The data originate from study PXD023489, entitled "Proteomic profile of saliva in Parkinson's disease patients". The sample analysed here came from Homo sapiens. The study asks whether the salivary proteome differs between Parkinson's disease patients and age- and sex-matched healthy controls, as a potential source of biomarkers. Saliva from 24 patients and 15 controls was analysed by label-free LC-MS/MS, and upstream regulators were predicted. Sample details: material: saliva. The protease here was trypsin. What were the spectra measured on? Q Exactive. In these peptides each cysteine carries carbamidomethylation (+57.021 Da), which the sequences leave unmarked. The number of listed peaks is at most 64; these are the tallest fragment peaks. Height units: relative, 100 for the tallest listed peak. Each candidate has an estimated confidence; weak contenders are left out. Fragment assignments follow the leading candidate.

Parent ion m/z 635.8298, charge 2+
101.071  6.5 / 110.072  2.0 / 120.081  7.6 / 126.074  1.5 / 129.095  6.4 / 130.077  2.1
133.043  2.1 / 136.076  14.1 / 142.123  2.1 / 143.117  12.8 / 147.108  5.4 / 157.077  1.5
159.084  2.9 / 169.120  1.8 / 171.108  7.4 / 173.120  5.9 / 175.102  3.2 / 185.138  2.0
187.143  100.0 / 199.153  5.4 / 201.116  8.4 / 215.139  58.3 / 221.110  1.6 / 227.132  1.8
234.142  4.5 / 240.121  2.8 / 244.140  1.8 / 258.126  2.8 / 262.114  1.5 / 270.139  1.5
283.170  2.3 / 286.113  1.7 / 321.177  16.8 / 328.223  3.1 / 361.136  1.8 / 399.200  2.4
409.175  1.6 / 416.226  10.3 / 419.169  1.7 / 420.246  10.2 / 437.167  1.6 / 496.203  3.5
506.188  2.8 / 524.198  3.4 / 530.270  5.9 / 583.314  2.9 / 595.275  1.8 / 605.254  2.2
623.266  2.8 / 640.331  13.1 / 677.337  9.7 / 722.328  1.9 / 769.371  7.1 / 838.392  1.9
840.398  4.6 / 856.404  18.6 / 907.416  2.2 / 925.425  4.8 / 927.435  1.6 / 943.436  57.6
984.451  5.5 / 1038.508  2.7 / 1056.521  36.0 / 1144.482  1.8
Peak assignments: 136.076 immonium Y; 187.143 a2; 215.139 b2; 234.142 y2; 321.177 y3; 328.223 b3; 361.136 int(SSEG); 420.246 y4; 437.167 int(SEGY); 583.314 y5; 640.331 y6; 769.371 y7; 838.392 y8-18; 856.404 y8; 925.425 y9-18; 943.436 y9; 1038.508 y10-18; 1056.521 y10
Top candidate: TLISSEGYVSSK
Certainty: very strong, 99%
Chemical formula: C55H91N13O21 | Calculated monoisotopic mass: 1269.6452 Da | Mass error: -0.2 ppm | Share of listed intensity explained: 68% | Backbone bonds with an ion: 9 of 11 | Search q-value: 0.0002 | Protein match: Polymeric immunoglobulin receptor (PIGR, P01833) | Taxon: Homo sapiens | Measured neutral mass: 1269.645 Da | Cleavage: one end was not made by the enzyme